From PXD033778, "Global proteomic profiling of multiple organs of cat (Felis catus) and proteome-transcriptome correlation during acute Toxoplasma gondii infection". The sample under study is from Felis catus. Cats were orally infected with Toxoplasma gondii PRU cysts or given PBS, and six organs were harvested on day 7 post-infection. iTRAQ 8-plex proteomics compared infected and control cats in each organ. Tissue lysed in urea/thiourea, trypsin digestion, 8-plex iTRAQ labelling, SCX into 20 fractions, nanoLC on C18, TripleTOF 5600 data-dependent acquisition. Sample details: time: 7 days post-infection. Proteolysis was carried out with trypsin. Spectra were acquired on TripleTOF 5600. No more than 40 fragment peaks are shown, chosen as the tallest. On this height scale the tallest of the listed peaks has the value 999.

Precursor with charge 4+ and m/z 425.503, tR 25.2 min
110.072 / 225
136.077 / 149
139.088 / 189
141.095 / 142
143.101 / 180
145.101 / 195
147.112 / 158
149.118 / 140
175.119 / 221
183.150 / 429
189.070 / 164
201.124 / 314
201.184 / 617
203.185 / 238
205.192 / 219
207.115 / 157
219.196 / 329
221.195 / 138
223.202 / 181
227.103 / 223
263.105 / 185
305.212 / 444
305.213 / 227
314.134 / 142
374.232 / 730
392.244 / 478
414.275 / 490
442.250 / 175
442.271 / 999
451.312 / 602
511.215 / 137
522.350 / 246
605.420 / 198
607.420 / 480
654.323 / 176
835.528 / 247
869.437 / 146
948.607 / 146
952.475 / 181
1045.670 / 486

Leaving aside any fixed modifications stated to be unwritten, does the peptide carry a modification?
Yes, record an iTRAQ 8-plex tag on the N-terminus and an iTRAQ 8-plex tag on K8.

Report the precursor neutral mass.
The m/z less the proton mass (1.00728), all multiplied by 4, is 1697.983 Da.

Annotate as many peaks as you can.
y1 = 175.119, y2 = 607.420, y4 = 835.528, y5 = 948.607, y6 = 1045.670, b1 = 392.244, tag ion = 305.212

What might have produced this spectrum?
(+304.21)-SFDPILDK(+304.21)R, probability 99%

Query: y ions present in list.
y1, y2, y4, y5 and y6.

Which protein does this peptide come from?
Ubiquinone biosynthesis O-methyltransferase, mitochondrial (COQ3, A0ABI7WVA4), residues 131 to 139.